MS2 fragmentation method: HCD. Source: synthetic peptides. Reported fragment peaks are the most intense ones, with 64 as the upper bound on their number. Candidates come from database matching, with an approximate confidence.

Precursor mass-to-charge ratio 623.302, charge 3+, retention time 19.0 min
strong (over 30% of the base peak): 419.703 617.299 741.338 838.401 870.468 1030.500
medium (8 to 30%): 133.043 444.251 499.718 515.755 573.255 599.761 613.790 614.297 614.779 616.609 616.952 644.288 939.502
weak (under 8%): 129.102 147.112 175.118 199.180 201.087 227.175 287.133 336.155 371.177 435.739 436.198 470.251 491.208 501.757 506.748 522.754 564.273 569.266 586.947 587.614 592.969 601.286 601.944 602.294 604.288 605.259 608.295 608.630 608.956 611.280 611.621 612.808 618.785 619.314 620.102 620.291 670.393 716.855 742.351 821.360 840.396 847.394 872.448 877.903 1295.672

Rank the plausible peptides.
- LLTRADAEC(+57.02)PPAHTC(+57.02)R: 0.99

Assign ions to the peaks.
133.043 = imm C(cam) | 175.118 = y1 | 199.180 = a2 | 201.087 = int AE | 227.175 = b2 | 287.133 = y4++ | 371.177 = y6++ | 419.703 = y7++ | 435.739 = b8++ | 436.198 = y3 | 491.208 = y8-NH3++ | 499.718 = y8++ | 506.748 = b9-H2O++ | 515.755 = b9++ | 564.273 = b10++ | 573.255 = y4 | 599.761 = y10++ | 604.288 = b11-NH3++ | 612.808 = b11++ | 617.299 = precursor-H2O+++ | 644.288 = y5 | 670.393 = b6 | 716.855 = b13++ | 741.338 = y6 | 821.360 = y14++ | 838.401 = y7 | 847.394 = b15++ | 870.468 = b8 | 877.903 = y15++ | 1030.500 = b9

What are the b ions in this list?
b2, b6, b8, b9, b10, b11, b13 and b15.

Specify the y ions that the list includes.
y1, y3, y4, y5, y6, y7, y8, y10, y14 and y15.